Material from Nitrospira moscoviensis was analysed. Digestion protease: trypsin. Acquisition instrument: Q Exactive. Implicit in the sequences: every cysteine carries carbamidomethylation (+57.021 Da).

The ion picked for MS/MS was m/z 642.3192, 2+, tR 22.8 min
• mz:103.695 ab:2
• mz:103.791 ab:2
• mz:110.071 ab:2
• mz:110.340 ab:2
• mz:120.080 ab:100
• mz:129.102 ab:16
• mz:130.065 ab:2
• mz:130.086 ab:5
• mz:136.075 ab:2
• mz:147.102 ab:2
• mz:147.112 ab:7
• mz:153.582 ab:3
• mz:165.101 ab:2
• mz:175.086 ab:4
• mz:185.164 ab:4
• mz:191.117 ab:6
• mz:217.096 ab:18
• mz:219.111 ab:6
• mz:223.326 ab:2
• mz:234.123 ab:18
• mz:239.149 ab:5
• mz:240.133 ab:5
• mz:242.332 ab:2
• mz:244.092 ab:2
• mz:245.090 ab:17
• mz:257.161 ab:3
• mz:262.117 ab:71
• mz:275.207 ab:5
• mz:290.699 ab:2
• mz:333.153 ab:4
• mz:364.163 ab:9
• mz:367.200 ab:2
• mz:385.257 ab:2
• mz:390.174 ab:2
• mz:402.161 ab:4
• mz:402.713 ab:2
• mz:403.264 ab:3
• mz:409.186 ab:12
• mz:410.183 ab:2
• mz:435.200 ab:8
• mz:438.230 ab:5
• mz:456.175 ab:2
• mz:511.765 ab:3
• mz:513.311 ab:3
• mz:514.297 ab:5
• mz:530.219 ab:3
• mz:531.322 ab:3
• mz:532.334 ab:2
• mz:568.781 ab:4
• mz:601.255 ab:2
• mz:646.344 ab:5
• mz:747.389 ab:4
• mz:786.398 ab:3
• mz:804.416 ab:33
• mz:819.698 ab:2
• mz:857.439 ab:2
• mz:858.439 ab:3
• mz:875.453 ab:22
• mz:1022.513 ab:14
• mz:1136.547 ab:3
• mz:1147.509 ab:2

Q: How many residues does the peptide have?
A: 11 residues long.

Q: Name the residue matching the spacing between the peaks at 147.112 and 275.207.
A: Observed difference: 128.095. Matching residue: lysine (K). Residue mass: 128.095.

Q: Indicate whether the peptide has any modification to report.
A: No, none.

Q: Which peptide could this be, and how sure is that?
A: FNFAGTDQQKK, secure, 99%

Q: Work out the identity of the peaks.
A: {"imm(F)": 120.080, "y1-H2O": 129.102, "y1-NH3": 130.086, "y1": 147.112, "internal FA-CO": 191.117, "internal FA": 219.111, "a2": 234.123, "internal DQ": 244.092, "b2-NH3": 245.090, "internal QK": 257.161, "b2": 262.117, "y2": 275.207, "internal NFA": 333.153, "internal NFAG": 390.174, "internal GTDQ": 402.161, "y7 2+": 402.713, "y3": 403.264, "b3": 409.186, "y8 2+": 438.230, "y9 2+": 511.765, "y4-H2O": 513.311, "y4-NH3": 514.297, "y4": 531.322, "y10 2+": 568.781, "y5": 646.344, "y6": 747.389, "y7-H2O": 786.398, "y7": 804.416, "y8-H2O": 857.439, "y8-NH3": 858.439, "y8": 875.453, "y9": 1022.513, "y10": 1136.547}

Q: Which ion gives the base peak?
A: The peak at m/z 120.080 comes from imm(F), that is, the immonium ion of phenylalanine.

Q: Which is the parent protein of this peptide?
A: Energy-dependent translational throttle protein EttA (yjjK, A0A0K2GK24), residues 435 to 445.